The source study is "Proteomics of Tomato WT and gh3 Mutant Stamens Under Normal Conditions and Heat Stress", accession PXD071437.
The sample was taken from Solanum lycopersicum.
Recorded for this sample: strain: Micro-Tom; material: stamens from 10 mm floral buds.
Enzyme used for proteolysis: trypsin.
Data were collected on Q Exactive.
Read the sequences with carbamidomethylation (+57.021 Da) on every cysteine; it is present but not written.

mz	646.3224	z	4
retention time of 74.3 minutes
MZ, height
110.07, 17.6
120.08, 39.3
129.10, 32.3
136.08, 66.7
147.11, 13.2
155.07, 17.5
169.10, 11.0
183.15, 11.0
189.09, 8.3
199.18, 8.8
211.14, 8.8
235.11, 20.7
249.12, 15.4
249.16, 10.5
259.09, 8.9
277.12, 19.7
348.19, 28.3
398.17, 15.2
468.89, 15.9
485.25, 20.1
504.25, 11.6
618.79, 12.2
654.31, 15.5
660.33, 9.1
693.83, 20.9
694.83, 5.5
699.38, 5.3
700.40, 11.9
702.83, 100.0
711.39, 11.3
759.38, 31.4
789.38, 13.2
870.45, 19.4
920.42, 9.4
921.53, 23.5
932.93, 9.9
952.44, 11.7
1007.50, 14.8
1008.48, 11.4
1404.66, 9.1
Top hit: FELNGVEYILPANDHGNTLHGGSK
Confidence: 0.99
Alternative assignments: none found
PTMs: none
Elemental formula: C114H172N32O37
Mass error: +1.7 ppm
Intensity explained: 77%
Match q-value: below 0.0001
Measured neutral mass: 2581.260 Da
Order taken from the database: F1-E2, L3-V6, N13-D14, G16-N17, T18-L19, G21-S23
Marked peaks:
| m/z | ion |
|---|---|
| 147.11 | y1 |
| 348.19 | y4 |
| 485.25 | y5 |
| 699.38 | y7 |
| 870.45 | y9 |
| 1007.50 | y10 |
| 618.79 | y12++ |
| 654.31 | y13++ |
| 1404.66 | y14 |
| 702.83 | y14++ |
| 468.89 | y14+++ |
| 759.38 | y15++ |
| 277.12 | b2 |
| 660.33 | b6 |
| 789.38 | b7 |
| 952.44 | b8 |
| 129.10 | y1-H2O |
| 693.83 | y14-H2O++ |
| 249.12 | a2 |
| 169.10 | internal-PA |
| 183.15 | internal-LP-CO |
| 211.14 | internal-LP |
| 398.17 | internal-PAND |
| 110.07 | immonium H |
| 120.08 | immonium F |
| 136.08 | immonium Y |